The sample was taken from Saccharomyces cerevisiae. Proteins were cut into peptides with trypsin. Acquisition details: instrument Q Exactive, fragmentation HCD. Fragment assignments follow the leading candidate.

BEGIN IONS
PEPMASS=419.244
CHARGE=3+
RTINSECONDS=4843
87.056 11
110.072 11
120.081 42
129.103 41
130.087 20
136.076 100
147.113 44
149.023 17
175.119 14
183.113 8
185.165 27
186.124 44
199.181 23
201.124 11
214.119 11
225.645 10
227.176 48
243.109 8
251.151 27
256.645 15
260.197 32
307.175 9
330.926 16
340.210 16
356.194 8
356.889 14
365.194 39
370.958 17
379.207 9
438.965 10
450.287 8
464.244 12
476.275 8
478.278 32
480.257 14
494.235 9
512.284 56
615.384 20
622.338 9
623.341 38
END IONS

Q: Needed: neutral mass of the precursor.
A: Neutral mass = 3 × (m/z − 1.00728) = 1254.710 Da.

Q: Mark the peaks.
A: {"136.076": "Imm-Y", "147.113": "y1+", "129.103": "y1-H2O+", "365.194": "b3+", "478.278": "b4+", "260.197": "y2+", "251.151": "b2+", "615.384": "y5+", "130.087": "y1-NH3+", "110.072": "Imm-H", "87.056": "Imm-N", "356.194": "internal-NQL"}

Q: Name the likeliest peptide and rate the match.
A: IHNIYNQLLK
ID confidence: almost certain, 99%

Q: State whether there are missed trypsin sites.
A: None were missed.